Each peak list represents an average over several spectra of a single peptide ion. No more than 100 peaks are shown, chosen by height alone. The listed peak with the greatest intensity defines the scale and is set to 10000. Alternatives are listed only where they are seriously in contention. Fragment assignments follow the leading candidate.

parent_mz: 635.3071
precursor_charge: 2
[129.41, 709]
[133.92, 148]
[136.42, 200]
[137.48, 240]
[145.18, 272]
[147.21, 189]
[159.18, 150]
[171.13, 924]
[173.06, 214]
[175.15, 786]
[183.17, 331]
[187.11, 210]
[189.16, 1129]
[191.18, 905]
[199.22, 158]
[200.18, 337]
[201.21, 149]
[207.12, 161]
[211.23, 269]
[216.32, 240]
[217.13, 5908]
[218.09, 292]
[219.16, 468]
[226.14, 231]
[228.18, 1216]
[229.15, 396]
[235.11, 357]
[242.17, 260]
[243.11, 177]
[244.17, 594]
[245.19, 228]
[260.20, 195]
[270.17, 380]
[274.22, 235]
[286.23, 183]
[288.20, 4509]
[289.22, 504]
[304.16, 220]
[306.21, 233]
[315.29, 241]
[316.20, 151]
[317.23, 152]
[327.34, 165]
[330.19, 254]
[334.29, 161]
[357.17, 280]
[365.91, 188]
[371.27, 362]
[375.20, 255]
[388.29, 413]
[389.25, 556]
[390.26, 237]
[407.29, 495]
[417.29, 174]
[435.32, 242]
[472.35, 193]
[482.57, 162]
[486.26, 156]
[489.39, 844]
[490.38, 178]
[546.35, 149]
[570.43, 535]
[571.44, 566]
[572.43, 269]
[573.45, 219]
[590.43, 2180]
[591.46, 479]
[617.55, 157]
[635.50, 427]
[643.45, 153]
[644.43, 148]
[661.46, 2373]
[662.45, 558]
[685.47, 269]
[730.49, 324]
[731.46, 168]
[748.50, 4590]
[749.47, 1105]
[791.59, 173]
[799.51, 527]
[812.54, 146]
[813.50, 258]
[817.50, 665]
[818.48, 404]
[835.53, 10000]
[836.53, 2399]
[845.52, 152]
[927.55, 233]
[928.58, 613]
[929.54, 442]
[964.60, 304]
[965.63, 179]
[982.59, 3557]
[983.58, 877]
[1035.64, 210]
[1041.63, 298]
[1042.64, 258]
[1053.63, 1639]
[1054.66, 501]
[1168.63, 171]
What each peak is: 175.15 y1 +R, 274.22 y2 +V, 388.29 y3 +N, 489.39 y4 +T, 590.43 y5 +T, 661.46 y6 +A, 748.50 y7 +S, 835.53 y8 +S, 982.59 y9 +F, 1053.63 y10 +A, 217.13 b2 +TD, 288.20 b3 +A, 435.32 b4 +F, 371.27 y3-17, 730.49 y7-18, 817.50 y8-18, 964.60 y9-18, 1035.64 y10-18, 270.17 b3-18, 189.16 a2, 407.29 a4, 490.38 y4+i, 749.47 y7+i, 836.53 y8+i, 983.58 y9+i, 1054.66 y10+i
Match: TDAFSSATTNVR
Certainty: 0.99
Explained intensity: 67%
Cleavages seen: 10 of 11
Order taken from the database: T1-D2

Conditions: Taxonomy: Zea mays. Method used for fragmentation: HCD. Low-resolution MS/MS; allow 0.5 m/z on fragment masses.